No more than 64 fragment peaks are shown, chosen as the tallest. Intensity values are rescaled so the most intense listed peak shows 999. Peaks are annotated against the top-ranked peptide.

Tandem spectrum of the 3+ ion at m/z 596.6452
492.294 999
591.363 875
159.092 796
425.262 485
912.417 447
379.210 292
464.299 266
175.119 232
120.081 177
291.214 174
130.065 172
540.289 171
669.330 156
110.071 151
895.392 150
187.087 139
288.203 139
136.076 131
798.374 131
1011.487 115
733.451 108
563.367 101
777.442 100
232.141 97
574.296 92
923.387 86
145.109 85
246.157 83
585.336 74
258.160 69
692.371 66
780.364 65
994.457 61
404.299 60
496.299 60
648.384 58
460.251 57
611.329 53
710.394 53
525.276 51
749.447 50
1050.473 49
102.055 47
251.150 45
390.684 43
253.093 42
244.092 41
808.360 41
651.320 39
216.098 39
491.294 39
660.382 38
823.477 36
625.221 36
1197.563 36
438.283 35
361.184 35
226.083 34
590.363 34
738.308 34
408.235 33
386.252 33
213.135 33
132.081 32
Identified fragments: 175.119 is y1; 288.203 is y2; 425.262 is y3; 213.135 is y3++; 540.289 is y4; 669.330 is y5; 798.374 is y6; 912.417 is y7; 1011.487 is y8; 1197.563 is y9; 232.141 is b1; 379.210 is b2; 492.294 is b3; 591.363 is b4; 777.442 is b5; 408.235 is y3-NH3; 651.320 is y5-H2O; 780.364 is y6-H2O; 390.684 is y6-H2O++; 895.392 is y7-NH3; 994.457 is y8-NH3; 464.299 is a3; 563.367 is a4; 749.447 is a5; 216.098 is int NE-CO; 226.083 is int NE-H2O; 244.092 is int NE; 251.150 is int HL; 253.093 is int DH; 102.055 is Imm-E; 110.071 is Imm-H; 120.081 is Imm-F; 159.092 is Imm-W; 145.109 is tag ion
Putative peptide: (itraq4)-SFLVWVNEEDHLR
Confidence: 0.99
PTMs: an iTRAQ 4-plex tag on the N-terminus
Monoisotopic mass: 1786.9124 Da
Matched intensity: 76%
Bond coverage: 12 of 12
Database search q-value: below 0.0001
Source protein: Creatine kinase M-type (Ckm, P07310)
Species: Mus musculus
Neutral mass: 1786.914 Da
Order not fixed by the main ion series: none

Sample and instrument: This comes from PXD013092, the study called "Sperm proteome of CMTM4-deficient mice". Taxonomy: Mus musculus. The sample: material: sperm; itraq mix: Cmtm4 knockout and wild type. Digest: trypsin. Acquired on Q Exactive.